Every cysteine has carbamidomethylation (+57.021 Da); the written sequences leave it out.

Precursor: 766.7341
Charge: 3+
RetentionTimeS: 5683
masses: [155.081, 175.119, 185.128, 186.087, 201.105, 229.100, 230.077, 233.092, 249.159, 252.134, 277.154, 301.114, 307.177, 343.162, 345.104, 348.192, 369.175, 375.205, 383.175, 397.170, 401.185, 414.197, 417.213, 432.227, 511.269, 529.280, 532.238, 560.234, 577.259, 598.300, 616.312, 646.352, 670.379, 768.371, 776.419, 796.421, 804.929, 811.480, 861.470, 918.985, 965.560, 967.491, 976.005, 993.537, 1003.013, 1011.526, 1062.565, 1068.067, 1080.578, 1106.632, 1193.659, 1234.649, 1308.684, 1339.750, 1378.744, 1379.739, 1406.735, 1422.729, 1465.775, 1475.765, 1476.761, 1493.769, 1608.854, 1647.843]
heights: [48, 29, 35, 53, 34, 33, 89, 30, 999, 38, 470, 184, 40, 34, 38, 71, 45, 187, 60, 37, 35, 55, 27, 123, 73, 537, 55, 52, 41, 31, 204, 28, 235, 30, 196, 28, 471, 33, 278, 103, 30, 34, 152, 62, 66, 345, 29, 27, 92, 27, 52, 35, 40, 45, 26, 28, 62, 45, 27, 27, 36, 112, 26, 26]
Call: YLANDLGPDGIRVNAISPGPMK, 99%
Elemental formula: C101H164N28O31S
Precursor error: -1.4 ppm
Intensity explained: 81%
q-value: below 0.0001
Peaks accounted for: 249.159: a2; 529.280: y5; 804.929: y16 2+; 277.154: b2; 1011.526: y20 2+; 861.470: y17 2+; 670.379: y13 2+; 616.312: y6; 776.419: y15 2+; 375.205: y3; 301.114: internal AND; 976.005: y19 2+; 432.227: y4; 918.985: y18 2+; 230.077: internal ND; 348.192: b3; 1003.013: y20-NH3 2+; 383.175: internal PGPM; 414.197: internal LAND; 186.087: internal AN; 560.234: b5-NH3; 155.081: internal GP; 1339.750: y13; 577.259: b5; 252.134: internal PGP; 185.128: internal LA; 967.491: y19-NH3 2+; 201.105: internal PM-CO; 343.162: internal NDL; 229.100: internal PM; 598.300: y6-H2O; 796.421: y16-NH3 2+; 1068.067: y21 2+; 1608.854: y16

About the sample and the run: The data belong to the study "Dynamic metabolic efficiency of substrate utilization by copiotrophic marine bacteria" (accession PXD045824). The study's record names Alteromonas macleodii and Ruegeria pomeroyi DSS-3. Experimental condition: strain: DSS-3; material: cells; medium: glucose + acetate. The peptides result from digestion with trypsin. Acquired on Orbitrap Fusion.